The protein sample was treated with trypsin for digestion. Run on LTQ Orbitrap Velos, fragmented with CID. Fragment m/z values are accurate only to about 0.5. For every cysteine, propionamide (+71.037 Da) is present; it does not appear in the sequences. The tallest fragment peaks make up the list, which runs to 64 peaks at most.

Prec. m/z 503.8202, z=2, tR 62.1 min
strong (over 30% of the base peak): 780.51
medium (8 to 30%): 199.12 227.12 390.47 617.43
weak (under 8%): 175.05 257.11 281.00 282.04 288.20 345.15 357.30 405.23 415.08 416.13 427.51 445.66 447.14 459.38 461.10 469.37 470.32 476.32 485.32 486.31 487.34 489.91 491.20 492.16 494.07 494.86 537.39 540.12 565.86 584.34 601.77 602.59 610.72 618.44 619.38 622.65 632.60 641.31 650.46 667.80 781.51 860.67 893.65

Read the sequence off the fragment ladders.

Converting the precursor at m/z 503.8202 (2+) to neutral mass gives 1005.626 Da.

Series: y; read from: C-terminus; start: water plus a proton (19.018):
y 357.30: +338.28 = an open gap
y 470.32: +113.02 = L/I
y 617.43: +147.11 = F
y 780.51: +163.08 = Y
y 893.65: +113.14 = L/I
Between the last y ion and the whole peptide (MH+): 112.98 = L/I

b series, read from the N-terminus, starting from a proton (1.007):
b2 227.12: +226.11 = perhaps E + P, or L/I + L/I (order unknown)
b3 390.47: +163.35 = Y
b5 650.46: +259.99 = perhaps E + M, or F + L/I, or L/I + M(+15.99), or P + Y (order unknown)
Last b ion to MH+ minus water: 338.16 = an open gap

Partial sequence: LLYFL[gap 338.28]. L stands for leucine or isoleucine, which have the same mass.

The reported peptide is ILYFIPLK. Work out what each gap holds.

338.28: PLK, 338.232 by calculation
Peptide mass: 1005.626 Da (calculated).

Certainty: 0.99
Peak assignments:
| m/z | ion |
|---|---|
| 780.51 | y6 |
| 227.12 | b2 |
| 617.43 | y5 |
| 199.12 | a2 |
| 390.47 | b3 |
| 357.30 | y3 |
| 781.51 | y6 isotope |
| 893.65 | y7 |
| 494.86 | precursor-H2O^2 |
| 650.46 | b5 |
| 470.32 | y4 |
| 618.44 | y5 isotope |